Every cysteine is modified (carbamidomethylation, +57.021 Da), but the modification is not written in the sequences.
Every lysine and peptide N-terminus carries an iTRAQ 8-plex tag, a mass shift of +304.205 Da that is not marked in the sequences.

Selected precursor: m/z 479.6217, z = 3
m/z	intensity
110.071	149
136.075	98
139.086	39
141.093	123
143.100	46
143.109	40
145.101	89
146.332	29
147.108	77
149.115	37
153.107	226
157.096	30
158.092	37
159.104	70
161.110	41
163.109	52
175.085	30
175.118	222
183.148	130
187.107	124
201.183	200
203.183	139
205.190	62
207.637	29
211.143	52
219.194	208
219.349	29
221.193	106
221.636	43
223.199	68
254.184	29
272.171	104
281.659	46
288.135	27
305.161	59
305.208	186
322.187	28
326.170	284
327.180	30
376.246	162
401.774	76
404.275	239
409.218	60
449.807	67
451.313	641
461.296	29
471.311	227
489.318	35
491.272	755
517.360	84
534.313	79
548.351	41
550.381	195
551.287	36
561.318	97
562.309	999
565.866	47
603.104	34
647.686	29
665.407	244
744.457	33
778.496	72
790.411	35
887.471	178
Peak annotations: 183.148 -> int PL-CO; 211.143 -> int PL; 305.208 -> intact tag; 326.170 -> int PLD; 376.246 -> b1; 451.313 -> y1; 491.272 -> b2; 534.313 -> a3; 550.381 -> y2; 562.309 -> b3; 665.407 -> y3; 778.496 -> y4; 887.471 -> b6
Candidate: ADAPLDVK 99%
PTMs: only the fixed ones
Theoretical neutral mass: 1435.8496 Da
Intensity explained: 50%
Protein: Heat shock protein 90 (PTTT1_LOCUS43166, A0A8J9X8K3)
Location: 350-357
Taxon: Phaeodactylum tricornutum
Measured neutral mass: 1435.843 Da

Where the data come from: The sample derives from Phaeodactylum tricornutum. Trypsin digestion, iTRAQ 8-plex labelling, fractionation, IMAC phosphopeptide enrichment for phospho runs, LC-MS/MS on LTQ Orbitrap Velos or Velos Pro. Conditions of this sample: material: cells. The digesting enzyme was trypsin. MS/MS acquired on LTQ Orbitrap Velos.